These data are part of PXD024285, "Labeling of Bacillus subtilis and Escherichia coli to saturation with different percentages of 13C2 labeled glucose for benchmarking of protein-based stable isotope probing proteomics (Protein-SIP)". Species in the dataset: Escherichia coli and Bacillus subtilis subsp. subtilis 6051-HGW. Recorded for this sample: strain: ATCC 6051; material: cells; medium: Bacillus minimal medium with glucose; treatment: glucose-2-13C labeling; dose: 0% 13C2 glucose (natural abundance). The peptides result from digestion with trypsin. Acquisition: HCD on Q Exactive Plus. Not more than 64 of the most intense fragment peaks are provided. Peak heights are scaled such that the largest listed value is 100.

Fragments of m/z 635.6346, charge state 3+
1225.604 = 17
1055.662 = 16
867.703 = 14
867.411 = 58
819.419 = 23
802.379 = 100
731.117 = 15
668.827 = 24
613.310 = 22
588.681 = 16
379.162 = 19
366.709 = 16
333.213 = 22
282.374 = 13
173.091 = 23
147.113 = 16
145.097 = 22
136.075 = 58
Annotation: y1 +K at 147.113; y3 +SV at 333.213; y8 at 819.419; y11 +YDK at 1225.604; y11^2+ at 613.310; y14^2+ +SYQ at 802.379; b2 +AT at 173.091; y12-NH3^2+ at 668.827; a2 at 145.097; int SYQ at 379.162; imm. Y at 136.075
Possible identities:
1) ATESYQYDKDGNVTSVK (prob. 90%)
Modifications: none
Formula: C81H125N21O32
Theoretical neutral mass: 1903.8800 Da
Intensity explained: 70%
Bonds covered: 6 of 16
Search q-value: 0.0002
Stretches of unproven order: A1-T2, S4-Q6, Y7-K9, D10-T14, S15-V16